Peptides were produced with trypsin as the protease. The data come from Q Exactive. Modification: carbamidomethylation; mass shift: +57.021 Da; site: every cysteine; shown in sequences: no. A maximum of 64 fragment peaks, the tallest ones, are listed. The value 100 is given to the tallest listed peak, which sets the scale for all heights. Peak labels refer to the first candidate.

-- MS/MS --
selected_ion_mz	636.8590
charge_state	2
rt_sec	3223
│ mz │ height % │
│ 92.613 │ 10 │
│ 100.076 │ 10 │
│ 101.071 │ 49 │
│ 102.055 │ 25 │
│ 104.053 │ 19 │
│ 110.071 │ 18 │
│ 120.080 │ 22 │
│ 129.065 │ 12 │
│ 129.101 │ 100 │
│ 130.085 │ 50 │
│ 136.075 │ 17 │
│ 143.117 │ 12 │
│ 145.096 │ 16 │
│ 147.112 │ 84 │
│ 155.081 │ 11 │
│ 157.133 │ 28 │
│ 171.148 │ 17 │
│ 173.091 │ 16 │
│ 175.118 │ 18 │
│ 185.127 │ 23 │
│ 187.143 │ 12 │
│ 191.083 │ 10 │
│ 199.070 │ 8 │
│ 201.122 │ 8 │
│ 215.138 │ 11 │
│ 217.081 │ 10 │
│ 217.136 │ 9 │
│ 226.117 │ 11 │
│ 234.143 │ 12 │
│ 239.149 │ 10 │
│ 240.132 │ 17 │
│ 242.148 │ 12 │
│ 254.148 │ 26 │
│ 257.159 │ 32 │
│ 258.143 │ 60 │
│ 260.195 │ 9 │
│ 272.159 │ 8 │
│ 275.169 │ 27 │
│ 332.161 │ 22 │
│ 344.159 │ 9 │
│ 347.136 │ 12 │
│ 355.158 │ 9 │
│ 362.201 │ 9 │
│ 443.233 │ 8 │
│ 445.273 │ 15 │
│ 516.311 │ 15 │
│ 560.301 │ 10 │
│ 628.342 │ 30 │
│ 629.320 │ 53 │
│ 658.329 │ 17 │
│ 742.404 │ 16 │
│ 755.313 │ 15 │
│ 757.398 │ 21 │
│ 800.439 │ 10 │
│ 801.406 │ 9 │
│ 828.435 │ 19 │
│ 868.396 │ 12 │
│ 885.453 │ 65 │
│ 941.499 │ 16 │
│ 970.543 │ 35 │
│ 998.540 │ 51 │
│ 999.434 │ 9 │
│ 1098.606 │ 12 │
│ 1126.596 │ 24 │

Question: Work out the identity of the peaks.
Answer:
mz,ion
147.112,y1 +K
275.169,y2 +Q
445.273,y4 +GL
516.311,y5 +A
658.329,b5
757.398,b6 +V
828.435,b7 +A
885.453,b8 +G
443.233,b8^2
998.540,b9 +L
1126.596,b10 +Q
129.101,y1-18
130.085,y1-17
257.159,y2-18
258.143,y2-17
800.439,a7
970.543,a9
1098.606,a10
628.342,parent-17^2
242.148,internal AGL
101.071,imm Q
102.055,imm E
104.053,imm M

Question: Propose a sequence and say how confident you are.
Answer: MREQLVAGLQK, 0.99

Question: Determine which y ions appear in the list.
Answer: y1, y2, y4 and y5.

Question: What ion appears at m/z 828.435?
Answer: Peak at m/z 828.435, assigned b7: the first 7 residues (MREQLVA), charge 1+.

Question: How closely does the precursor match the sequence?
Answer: The calculated value is m/z 636.8583, and the resulting error is +1.1 ppm.